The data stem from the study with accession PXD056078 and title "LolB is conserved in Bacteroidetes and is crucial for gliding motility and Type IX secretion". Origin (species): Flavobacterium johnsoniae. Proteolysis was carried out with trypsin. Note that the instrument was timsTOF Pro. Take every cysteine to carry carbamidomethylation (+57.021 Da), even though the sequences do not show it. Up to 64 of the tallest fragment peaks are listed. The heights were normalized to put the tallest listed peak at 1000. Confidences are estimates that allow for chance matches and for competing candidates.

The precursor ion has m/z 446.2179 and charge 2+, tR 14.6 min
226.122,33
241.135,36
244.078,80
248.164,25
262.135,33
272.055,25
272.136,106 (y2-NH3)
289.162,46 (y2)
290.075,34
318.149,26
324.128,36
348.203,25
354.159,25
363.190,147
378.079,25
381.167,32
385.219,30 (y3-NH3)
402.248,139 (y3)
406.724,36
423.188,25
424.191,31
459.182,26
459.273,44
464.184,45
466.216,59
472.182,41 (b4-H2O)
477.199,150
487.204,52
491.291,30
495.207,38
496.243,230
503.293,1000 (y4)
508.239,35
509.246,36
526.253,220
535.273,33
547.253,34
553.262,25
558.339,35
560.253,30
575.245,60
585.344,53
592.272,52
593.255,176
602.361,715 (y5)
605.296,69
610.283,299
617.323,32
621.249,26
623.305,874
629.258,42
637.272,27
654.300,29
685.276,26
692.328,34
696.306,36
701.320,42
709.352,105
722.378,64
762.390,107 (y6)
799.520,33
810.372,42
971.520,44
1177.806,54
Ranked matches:
- ECVTINR: 90%
Modified residues: only the fixed ones
Formula: C35H62N12O13S
Theoretical neutral mass: 890.4280 Da
Precursor error: -7.6 ppm
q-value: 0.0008